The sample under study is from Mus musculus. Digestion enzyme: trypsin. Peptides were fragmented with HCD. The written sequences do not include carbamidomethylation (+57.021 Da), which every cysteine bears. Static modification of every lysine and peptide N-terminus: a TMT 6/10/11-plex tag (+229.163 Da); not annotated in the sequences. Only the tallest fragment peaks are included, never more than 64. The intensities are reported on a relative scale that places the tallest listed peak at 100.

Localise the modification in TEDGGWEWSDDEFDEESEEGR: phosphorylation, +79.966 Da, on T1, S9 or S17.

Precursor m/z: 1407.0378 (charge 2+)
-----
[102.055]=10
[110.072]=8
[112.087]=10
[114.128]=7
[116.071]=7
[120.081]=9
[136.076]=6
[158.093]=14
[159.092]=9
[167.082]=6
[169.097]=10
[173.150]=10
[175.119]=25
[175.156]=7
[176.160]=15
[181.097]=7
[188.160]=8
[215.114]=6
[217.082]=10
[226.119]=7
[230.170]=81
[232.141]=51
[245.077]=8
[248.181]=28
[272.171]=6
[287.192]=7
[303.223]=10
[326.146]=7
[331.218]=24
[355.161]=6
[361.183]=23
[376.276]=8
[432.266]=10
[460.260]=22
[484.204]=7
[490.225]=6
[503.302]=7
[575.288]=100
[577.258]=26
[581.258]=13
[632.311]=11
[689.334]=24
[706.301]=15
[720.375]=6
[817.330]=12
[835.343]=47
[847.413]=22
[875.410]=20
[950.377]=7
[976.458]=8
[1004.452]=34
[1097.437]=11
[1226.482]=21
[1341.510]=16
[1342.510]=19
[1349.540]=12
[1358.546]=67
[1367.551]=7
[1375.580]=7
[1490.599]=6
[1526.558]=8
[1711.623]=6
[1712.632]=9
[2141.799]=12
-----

It is S9, and not T1, that fits b3+ at 575.288, b5+ at 689.334 and b7+ at 1004.452. Checked against y5+ at 577.258, y7+ at 835.343 and y10+ at 1226.482: S9 fits, no fit for S17. S9 carries the modification: TEDGGWEWS[Phospho]DDEFDEESEEGR.

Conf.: high, 99%
Peak identities:
ion	m/z
y1+	175.119
y2+	232.141
y3+	361.183
y4+	490.225
y5+	577.258
y6+	706.301
y7+	835.343
y8+	950.377
y9+	1097.437
y10+	1226.482
y11+	1341.510
b1+	331.218
b2+	460.260
b3+	575.288
b4+	632.311
b5+	689.334
b6+	875.410
b7+	1004.452
y1-NH3+	158.093
y2-NH3+	215.114
y7-H2O+	817.330
y14-H3PO4+	1711.623
a1+	303.223
a2+	432.266
a6+	847.413
a7+	976.458
internal-ES	217.082
internal-ED	245.077
Imm-E	102.055
Imm-R-NH3	112.087
Imm-F	120.081
Imm-W	159.092
whole tag	230.170
y11+ iso1	1342.510
y14-H3PO4+ iso1	1712.632